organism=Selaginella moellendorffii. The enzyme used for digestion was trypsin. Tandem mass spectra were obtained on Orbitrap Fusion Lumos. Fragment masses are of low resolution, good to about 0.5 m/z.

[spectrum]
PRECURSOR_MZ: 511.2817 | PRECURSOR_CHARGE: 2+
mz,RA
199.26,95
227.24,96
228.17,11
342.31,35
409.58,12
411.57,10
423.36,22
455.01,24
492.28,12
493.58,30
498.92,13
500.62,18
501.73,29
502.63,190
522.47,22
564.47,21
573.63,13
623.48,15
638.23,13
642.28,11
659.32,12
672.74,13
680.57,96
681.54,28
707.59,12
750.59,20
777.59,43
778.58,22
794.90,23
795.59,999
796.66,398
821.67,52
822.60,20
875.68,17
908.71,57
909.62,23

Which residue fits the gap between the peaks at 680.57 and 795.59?
The match is aspartate (D): gap 115.02, residue mass 115.03.

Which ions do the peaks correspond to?
423.36: y3 | 522.47: y4 | 680.57: y6 | 795.59: y7 | 908.71: y8 | 455.01: y8²⁺ | 227.24: b2 | 342.31: b3 | 777.59: y7-H2O | 199.26: a2 | 502.63: parent-H2O²⁺ | 681.54: y6 13C | 796.66: y7 13C | 909.62: y8 13C

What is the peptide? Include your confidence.
LLDGTVFEK (0.99)

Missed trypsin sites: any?
Zero missed sites.

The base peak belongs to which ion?
At m/z 795.59 the ion is y7, which denotes the last 7 residues (DGTVFEK), charge 1+.

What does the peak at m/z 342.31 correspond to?
m/z 342.31: b3, the first 3 residues (LLD), charge 1+.

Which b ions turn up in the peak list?
b2 and b3.